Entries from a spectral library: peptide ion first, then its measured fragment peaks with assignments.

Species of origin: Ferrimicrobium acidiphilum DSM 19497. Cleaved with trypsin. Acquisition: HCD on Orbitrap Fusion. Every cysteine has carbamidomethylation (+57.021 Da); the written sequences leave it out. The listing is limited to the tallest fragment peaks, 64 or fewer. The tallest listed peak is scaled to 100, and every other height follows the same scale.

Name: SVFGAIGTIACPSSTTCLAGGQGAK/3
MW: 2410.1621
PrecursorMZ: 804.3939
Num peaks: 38
159.114 17 a2
162.841 11
169.848 13
173.408 34
175.716 10
187.108 18 b2
217.119 40
343.198 14 int AIGT
359.094 13
365.402 13
385.495 13
444.225 33 b5-H2O
460.252 18 y5
462.234 33 b5
512.930 12
517.276 62 y6
557.320 15
575.318 17 b6
588.311 66 y7
667.823 60 y14^2
701.393 28 y8
715.387 15 b8-H2O
733.398 17 b8
747.843 34 y15^2
760.077 13
800.799 17
811.259 14
811.426 15
828.469 24 b9-H2O
861.429 66 y9
899.503 19 b10-H2O
962.469 37 y10
975.494 15 y20^2
1063.525 25 y11
1077.538 22 b11
1150.554 32 y12
1298.615 21
1334.644 100 y14
Confidence: 99%

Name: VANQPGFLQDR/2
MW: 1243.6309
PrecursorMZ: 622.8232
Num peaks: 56
120.081 1 imm(F)
132.076 4
136.075 1
143.117 3 a2
171.112 4 b2
173.404 5
175.119 4 y1
175.602 1
186.086 1 int AN
186.123 6
200.084 2
209.055 1
214.118 3
226.082 4
228.080 4
243.108 11 int NQ
263.578 1
285.155 6 b3
297.120 3
302.182 10
314.146 3 int ANQ
327.150 2
413.214 6 b4
416.721 5 y7^2
418.203 4 y3
471.746 3 y8-H2O^2
520.251 7
531.287 6 y4
605.291 1
658.335 2
678.350 2 y5
705.321 3
735.380 7 y6
773.388 1
804.389 3
815.409 3 y7-NH3
828.428 2
830.434 2
832.431 100 y7
859.464 3
896.932 2
917.467 3
930.496 3
932.474 2
943.459 4 y8-NH3
960.493 5 y8
967.564 2
1003.513 2
1016.540 1
1017.536 2
1031.558 6
1032.548 2
1068.482 2
1074.530 6 y9
1145.568 4 y10
1156.538 5
Confidence: 99%

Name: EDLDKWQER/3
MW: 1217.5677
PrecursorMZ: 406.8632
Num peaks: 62
113.736 2
113.745 2
129.076 2
129.093 3
129.102 42
130.065 10
132.081 3
139.050 3
141.697 2
149.623 2
155.080 3
159.091 16 imm(W)
170.060 3
173.382 6
174.081 3
175.118 20 y1
181.060 20
184.108 3
190.262 3
197.229 3
199.071 18
199.090 3
201.123 16 int DL-CO
209.091 10
217.081 4 a2
226.119 22
227.066 12 b2-H2O
227.101 4
229.119 6 int DL
244.129 15 int DK
286.148 4 y2-H2O
294.145 5
304.162 22 y2
325.842 4
351.183 4
354.096 3
362.680 4
365.187 13 y5-NH3^2
369.281 3
371.182 17
373.701 34 y5^2
378.694 4
397.183 6
404.693 3
409.173 4
413.695 7
414.207 7 y3-H2O
415.194 26 y3-NH3
422.211 6 y6-H2O^2
422.704 20 y6-NH3^2
430.211 4 int DKW
431.214 65 y6^2
478.751 5 y7-H2O^2
487.758 17 y7^2
545.269 13 y8^2
583.267 6 b5-H2O
597.465 3
601.272 6
618.300 100 y4
746.395 9 y5
861.419 10 y6
919.143 3
Confidence: 99%

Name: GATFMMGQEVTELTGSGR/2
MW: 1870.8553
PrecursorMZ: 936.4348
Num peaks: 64
212.103 4 b3-H2O
230.113 5 b3
232.140 3 y2
249.123 3 int TF
279.116 3 int FM
294.181 3
331.176 5
349.186 3 a4
359.170 7 b4-H2O
376.194 14 y4
377.183 6 b4
380.160 2
397.185 2
415.199 4
432.223 7
433.172 4
463.203 3
477.241 17 y5
480.227 3 a5
490.211 8 b5-H2O
504.320 4
508.223 15 b5
530.225 4
546.237 4
550.221 2
561.340 3
563.263 5
590.326 13 y6
615.316 6
621.253 10 b6-H2O
639.263 7 b6
643.310 10
678.276 3 b7-H2O
696.288 3 b7
719.369 13 y7
724.403 4
748.350 4 y14^2
806.324 3
820.417 35 y8
821.884 3 y15^2
822.375 3
824.346 4 b8
892.449 4
892.961 8
919.484 27 y9
927.427 7 p-H2O^2
953.392 5 b9
978.464 3
1030.521 3 y10-H2O
1034.437 3 b10-H2O
1048.527 37 y10
1052.467 5
1093.027 3
1159.571 2
1176.585 20 y11
1215.582 5
1216.580 9 y12-NH3
1233.606 100 y12
1347.626 5 y13-NH3
1364.647 70 y13
1395.640 3 b13
1479.644 3 b14-NH3
1495.685 27 y14
1642.762 4 y15
Confidence: 99%

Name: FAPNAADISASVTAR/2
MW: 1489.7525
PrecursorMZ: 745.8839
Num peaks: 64
129.101 4
175.118 2 y1
191.116 3 a2
212.102 8 int PN
216.134 2
219.112 2 b2
283.139 8 int APN
347.205 2 y3
354.176 5 int APNA
367.197 2
419.155 4
432.235 4
447.151 2
452.176 3
469.203 9 int PNAAD
484.218 3 b5-NH3
501.244 3 b5
533.303 4 y5
572.280 3 b6
582.288 3 int PNAADI
604.338 5 y6
627.824 2 y13-H2O^2
628.318 6 y13-NH3^2
636.830 100 y13^2
637.212 2
637.823 9
638.323 13
672.346 7 y14^2
681.338 4
681.841 4
691.373 25 y7
736.373 3
736.881 8 p-H2O^2
739.378 8
739.712 16
740.046 13
761.392 3
804.458 15 y8
821.431 2
829.442 29
885.985 2
891.423 2
919.485 23 y9
964.448 4
965.450 6
966.436 2
968.015 2
977.468 9
990.520 22 y10
996.529 2
1054.049 2
1054.528 2
1059.539 2
1061.558 17 y11
1091.558 3
1175.600 9 y12
1177.594 2
1178.592 2
1272.651 9 y13
1274.633 8
1275.638 9
1276.666 2
1361.672 3
1362.683 3
Confidence: 99%